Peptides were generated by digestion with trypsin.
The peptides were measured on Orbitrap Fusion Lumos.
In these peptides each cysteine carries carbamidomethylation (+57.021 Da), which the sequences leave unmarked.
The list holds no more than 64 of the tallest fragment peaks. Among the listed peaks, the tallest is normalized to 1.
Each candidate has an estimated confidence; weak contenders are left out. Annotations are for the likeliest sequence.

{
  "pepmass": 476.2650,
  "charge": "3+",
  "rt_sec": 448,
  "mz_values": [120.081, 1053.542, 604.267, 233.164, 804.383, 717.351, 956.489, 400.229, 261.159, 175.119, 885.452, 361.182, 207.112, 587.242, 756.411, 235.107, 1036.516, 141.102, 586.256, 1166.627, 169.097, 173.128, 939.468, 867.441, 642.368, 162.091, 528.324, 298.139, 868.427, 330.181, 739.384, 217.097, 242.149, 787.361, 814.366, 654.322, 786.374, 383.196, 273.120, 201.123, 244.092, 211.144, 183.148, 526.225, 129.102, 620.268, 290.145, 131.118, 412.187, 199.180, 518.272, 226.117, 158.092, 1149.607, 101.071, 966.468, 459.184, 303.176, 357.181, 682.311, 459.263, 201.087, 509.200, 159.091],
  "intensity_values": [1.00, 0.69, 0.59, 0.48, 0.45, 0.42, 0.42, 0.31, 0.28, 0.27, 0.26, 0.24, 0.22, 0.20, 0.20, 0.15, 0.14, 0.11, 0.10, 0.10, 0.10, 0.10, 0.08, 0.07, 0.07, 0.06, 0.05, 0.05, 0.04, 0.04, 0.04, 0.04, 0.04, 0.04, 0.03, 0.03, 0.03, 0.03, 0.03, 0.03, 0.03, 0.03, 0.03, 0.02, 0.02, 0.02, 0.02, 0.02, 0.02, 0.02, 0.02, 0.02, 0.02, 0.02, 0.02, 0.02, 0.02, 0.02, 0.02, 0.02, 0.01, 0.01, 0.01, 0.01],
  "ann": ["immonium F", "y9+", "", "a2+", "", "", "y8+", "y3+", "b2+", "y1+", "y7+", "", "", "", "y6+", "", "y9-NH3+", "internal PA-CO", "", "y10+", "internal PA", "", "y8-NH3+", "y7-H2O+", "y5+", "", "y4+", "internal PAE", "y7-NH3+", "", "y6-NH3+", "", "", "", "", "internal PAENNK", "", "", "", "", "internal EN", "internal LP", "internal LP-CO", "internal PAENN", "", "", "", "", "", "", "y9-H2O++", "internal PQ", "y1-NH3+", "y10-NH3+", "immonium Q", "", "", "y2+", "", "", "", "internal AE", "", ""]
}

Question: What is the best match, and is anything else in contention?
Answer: {"FLLPAENNKPQR": "high, 99%"}

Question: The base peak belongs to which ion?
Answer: At m/z 120.081 the ion is immonium F, which denotes the immonium ion of phenylalanine.

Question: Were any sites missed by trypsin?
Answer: Count: 0.

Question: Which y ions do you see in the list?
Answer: y1, y2, y3, y4, y5, y6, y7, y8, y9 and y10.

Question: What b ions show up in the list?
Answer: b2.